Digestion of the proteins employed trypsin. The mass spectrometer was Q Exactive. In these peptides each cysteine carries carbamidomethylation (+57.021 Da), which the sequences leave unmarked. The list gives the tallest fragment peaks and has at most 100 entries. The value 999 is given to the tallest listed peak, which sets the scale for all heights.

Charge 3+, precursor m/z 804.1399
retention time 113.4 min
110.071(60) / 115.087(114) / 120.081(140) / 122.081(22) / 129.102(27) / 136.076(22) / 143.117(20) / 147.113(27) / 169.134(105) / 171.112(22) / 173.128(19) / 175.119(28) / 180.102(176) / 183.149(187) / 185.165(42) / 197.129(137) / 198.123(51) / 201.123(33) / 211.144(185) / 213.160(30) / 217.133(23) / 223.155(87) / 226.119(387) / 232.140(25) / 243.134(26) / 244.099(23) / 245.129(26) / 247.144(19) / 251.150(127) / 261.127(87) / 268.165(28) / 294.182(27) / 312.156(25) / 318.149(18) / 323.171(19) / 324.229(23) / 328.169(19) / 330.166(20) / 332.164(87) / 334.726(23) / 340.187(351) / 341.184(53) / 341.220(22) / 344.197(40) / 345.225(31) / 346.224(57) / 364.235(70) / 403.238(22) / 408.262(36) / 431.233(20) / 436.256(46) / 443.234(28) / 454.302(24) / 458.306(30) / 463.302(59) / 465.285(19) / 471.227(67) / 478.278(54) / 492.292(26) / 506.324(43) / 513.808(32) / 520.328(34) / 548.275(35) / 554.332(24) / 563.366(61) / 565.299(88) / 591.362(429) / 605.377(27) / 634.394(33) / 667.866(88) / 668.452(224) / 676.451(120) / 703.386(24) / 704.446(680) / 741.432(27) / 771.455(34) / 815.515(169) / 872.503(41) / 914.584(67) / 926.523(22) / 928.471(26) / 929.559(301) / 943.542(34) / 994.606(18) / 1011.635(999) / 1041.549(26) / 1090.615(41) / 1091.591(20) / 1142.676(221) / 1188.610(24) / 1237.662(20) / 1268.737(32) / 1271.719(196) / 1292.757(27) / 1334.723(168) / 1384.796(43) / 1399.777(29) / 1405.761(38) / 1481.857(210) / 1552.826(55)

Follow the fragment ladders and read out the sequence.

Neutral precursor mass: 2409.398 Da, from m/z 804.1399 at charge 3+.

The y-ion series, read from the C-terminus, with a start of 19.018 (water plus a proton):
y1 175.119: +156.101 = R
y2 232.140: +57.021 = G
y3 345.225: +113.085 = L/I
y4 458.306: +113.081 = L/I
y6 668.452: +210.146 = a gap, perhaps L/I + P
y7 815.515: +147.063 = F
y8 914.584: +99.069 = V
y9 1011.635: +97.051 = P
y10 1142.676: +131.041 = M
y11 1271.719: +129.043 = E
y12 1384.796: +113.077 = L/I
y13 1481.857: +97.061 = P
Difference between MH+ and the last y ion: 928.55 = unidentified residues

Here is the b series, read from the N-terminus and starting from a proton (1.007):
b2 251.150: +250.143 = a gap, perhaps H + L/I
b3 364.235: +113.085 = L/I
b4 463.302: +99.067 = V
b5 520.328: +57.026 = G
b6 591.362: +71.034 = A
b7 704.446: +113.084 = L/I
b9 929.559: +225.113 = a gap, perhaps P + Q
b(n) 1268.737: +339.178 = unidentified residues
b(n) 1399.777: +131.040 = M

The steps fix <250.143>LVGAL<225.113>PLEMPVF<210.146>LLGR, where a mass stands for residues that they leave open. Each L may be isoleucine.

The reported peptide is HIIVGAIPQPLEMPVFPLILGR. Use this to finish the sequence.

The gap of 250.143 is HI, calculated 250.143.
The gap of 225.113 is PQ, calculated 225.111.
The gap of 210.146 is PL, calculated 210.137.
The peptide's calculated mass is 2409.397 Da.

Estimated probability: 99%
Peaks accounted for:
110.07 → immonium H
120.08 → immonium F
143.12 → LG-CO internal
169.13 → PV-CO internal
171.11 → LG internal
175.12 → y1
183.15 → IP-CO internal
185.17 → IV-CO internal
197.13 → PV internal
198.12 → PQ-CO internal
211.14 → IP internal
213.16 → IV internal
217.13 → FP-CO internal
223.16 → a2
226.12 → PQ internal
232.14 → y2
243.13 → LE internal
245.13 → FP internal
247.14 → VF internal
251.15 → b2
323.17 → PQP internal
324.23 → PLI internal
328.17 → MPV internal
334.73 → y6^2+
340.19 → PLE internal
341.22 → IVGA internal
344.20 → PVF internal
345.23 → y3
346.22 → b3-H2O
364.24 → b3
408.26 → y7^2+
436.26 → IPQP internal
458.31 → y4
463.30 → b4
465.29 → b9^2+
471.23 → PLEM internal
506.32 → y9^2+
513.81 → b10^2+
520.33 → b5
554.33 → PVFPL internal
563.37 → a6
565.30 → PQPLE internal
591.36 → b6
668.45 → y6
676.45 → a7
704.45 → b7
741.43 → y13^2+
815.52 → y7
914.58 → y8
929.56 → b9
994.61 → y9-NH3
1011.64 → y9
1142.68 → y10
1268.74 → b12
1271.72 → y11
1384.80 → y12
1399.78 → b13
1481.86 → y13